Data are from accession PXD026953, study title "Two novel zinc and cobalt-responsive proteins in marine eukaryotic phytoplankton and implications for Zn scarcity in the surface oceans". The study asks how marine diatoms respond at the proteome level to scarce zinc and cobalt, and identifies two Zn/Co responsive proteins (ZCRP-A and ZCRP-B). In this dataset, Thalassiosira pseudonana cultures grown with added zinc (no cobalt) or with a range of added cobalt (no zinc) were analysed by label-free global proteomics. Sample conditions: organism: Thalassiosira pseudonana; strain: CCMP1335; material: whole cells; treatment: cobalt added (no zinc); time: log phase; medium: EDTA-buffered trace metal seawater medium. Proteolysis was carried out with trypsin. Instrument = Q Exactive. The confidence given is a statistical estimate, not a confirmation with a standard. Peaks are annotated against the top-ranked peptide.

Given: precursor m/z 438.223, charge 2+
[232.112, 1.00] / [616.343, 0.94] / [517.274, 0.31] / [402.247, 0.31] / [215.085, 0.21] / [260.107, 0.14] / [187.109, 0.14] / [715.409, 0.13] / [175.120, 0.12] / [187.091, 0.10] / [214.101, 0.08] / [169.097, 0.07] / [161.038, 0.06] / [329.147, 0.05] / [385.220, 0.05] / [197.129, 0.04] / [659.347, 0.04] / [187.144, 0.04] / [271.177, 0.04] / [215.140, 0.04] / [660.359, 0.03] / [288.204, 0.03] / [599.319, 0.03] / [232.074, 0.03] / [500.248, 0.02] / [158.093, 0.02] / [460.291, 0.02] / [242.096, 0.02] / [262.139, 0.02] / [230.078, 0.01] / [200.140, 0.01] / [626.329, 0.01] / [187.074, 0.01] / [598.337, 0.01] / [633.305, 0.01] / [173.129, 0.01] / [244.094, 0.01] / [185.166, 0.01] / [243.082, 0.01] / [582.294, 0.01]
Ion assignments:
175.120 y1
288.204 y2
402.247 y3
517.274 y4
616.343 y5
715.409 y6
260.107 b2
158.093 y1-NH3
271.177 y2-NH3
385.220 y3-NH3
500.248 y4-NH3
598.337 y5-H2O
599.319 y5-NH3
242.096 b2-H2O
232.112 a2
230.078 internal DN
329.147 internal VDN
Peptide matches: {"C[Carbamidomethyl]VVDNIR": "70%", "C[Carbamidomethyl]VVDNLR": "30%"}
These differ only by I and L, which have the same mass.